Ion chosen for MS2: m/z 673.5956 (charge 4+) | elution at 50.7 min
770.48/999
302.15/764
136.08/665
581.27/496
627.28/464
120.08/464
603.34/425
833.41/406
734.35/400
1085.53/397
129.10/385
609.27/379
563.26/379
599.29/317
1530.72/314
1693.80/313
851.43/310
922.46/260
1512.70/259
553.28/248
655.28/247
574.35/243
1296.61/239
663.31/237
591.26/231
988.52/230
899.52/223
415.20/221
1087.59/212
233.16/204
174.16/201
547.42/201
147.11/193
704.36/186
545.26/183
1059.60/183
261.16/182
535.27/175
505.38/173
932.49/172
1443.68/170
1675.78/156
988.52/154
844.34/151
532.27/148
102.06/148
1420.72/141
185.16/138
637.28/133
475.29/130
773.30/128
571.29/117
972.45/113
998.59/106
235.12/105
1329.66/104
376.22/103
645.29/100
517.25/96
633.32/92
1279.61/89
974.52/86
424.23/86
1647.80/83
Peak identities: 376.22 (y4); 475.29 (y5 +V); 574.35 (y6 +V); 770.48 (y8 +PV); 899.52 (y9 +E); 998.59 (y10 +V); 773.30 (b6); 844.34 (b7 +A); 972.45 (b8 +K); 1296.61 (b11 +NPL); 1443.68 (b12 +F); 1530.72 (b13 +S); 1693.80 (b14 +Y); 129.10 (y1-H2O); 1279.61 (b11-NH3); 1512.70 (b13-H2O); 1675.78 (b14-H2O); 102.06 (imm(E)); 120.08 (imm(F)); 136.08 (imm(Y))
First choice: RNEEEDAKNPLFSYVEPVVVASAK - confident, 99%
Molecular formula: C119H187N31O40; Calculated monoisotopic mass: 2690.3552 Da; Intensity explained: 34%; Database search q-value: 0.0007; Precursor neutral mass: 2690.353 Da; Order taken from the database: R1-D6, N9-L11, P17-V18, A21-K24

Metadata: For digestion, trypsin was used.